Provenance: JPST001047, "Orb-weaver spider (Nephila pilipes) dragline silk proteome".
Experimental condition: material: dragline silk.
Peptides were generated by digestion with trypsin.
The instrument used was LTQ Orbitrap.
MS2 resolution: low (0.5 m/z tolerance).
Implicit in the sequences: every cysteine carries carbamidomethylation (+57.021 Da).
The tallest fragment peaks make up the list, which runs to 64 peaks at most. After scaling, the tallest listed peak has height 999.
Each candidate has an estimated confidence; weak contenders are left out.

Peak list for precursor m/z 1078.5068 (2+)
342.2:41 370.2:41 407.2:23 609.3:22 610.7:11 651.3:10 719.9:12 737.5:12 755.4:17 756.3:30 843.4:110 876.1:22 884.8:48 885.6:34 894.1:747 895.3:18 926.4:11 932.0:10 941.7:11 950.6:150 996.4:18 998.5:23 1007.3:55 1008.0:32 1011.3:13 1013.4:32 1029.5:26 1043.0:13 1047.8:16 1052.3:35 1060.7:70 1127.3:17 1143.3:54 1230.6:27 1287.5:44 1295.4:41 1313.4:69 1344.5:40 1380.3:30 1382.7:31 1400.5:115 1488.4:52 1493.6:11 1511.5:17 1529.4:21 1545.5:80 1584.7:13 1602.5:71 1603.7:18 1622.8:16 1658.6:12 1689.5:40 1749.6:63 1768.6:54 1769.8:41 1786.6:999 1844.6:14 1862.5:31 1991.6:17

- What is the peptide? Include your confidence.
    AANIPSGGSGGGSGGWSFSDLFK	99%

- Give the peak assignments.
  y3+ +LFK at 407.2, y5+ +SD at 609.3, y6+ +F at 756.3, y7+ +S at 843.4, y8+ +W at 1029.5, y10+ +GG at 1143.3, y12+ +GS at 1287.5, y13+ +G at 1344.5, y15+ +SG at 1488.4, y16+ +G at 1545.5, y17+ +G at 1602.5, y18+ +S at 1689.5, y19+ +P at 1786.6, y19++ at 894.1, y20++ +I at 950.6, y21++ +N at 1007.3, b4+ at 370.2, b13+ at 1013.4, b16+ +GGW at 1313.4, b17+ +S at 1400.5, b20+ +FSD at 1749.6, y8-H2O+ at 1011.3, y19-H2O+ at 1768.6, y19-H2O++ at 884.8, b14-H2O+ at 1052.3, b16-H2O+ at 1295.4, b18-H2O+ at 1529.4, a4+ at 342.2

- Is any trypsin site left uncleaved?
  It has none.

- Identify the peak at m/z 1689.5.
  Assignment for m/z 1689.5: y18+, i.e. the last 18 residues (SGGSGGGSGGWSFSDLFK), charge 1+.

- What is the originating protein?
  Uncharacterized protein (NPIL_72661, A0A8X6MMH5), residues 390 to 412.

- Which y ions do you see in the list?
  y3, y5, y6, y7, y8, y10, y12, y13, y15, y16, y17, y18, y19, y20 and y21.